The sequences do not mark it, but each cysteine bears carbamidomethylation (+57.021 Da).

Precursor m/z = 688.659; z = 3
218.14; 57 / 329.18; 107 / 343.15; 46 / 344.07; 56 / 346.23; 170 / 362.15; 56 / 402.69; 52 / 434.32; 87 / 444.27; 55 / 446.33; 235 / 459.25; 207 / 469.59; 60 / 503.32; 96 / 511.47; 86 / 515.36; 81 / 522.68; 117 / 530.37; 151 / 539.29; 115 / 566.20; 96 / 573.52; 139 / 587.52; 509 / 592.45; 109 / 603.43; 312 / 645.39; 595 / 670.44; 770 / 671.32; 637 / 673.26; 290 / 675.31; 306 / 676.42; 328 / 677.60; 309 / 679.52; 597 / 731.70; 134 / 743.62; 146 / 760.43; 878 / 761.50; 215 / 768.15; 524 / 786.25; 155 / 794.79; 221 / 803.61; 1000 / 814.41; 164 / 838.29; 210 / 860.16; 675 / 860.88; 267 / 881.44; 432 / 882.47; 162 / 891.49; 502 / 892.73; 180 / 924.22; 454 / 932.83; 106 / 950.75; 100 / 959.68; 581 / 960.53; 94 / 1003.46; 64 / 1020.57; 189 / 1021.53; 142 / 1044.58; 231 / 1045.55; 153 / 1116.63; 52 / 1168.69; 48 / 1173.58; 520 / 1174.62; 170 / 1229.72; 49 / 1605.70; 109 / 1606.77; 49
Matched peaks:
218.14  y2
329.18  y3-NH3
343.15  b3
346.23  y3
446.33  y8++
459.25  y4
522.68  b8++
530.37  y5
587.52  b9++
592.45  y10++
603.43  b5
645.39  y6
731.70  y12++
760.43  y7
761.50  y7 isotope
768.15  b12++
803.61  b13++
860.16  b14++
881.44  b7
882.47  b7 isotope
891.49  y8
924.22  b15++
950.75  b16-H2O++
959.68  b16++
1003.46  y9-NH3
1020.57  y9
1021.53  y9 isotope
1044.58  b8
1045.55  b8 isotope
1173.58  b9
1174.62  b9 isotope
1605.70  b13
1606.77  b13 isotope
Candidates: {"(+42.01)-KTAFIDYYEMDDALQAK": 0.55, "another sequence or form": 0.45}
Precursor neutral mass: 2062.955 Da

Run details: Origin (species): Arabidopsis thaliana. Proteins were digested with trypsin. The spectra were recorded on LTQ Orbitrap Velos. Fragment m/z values are accurate only to about 0.5.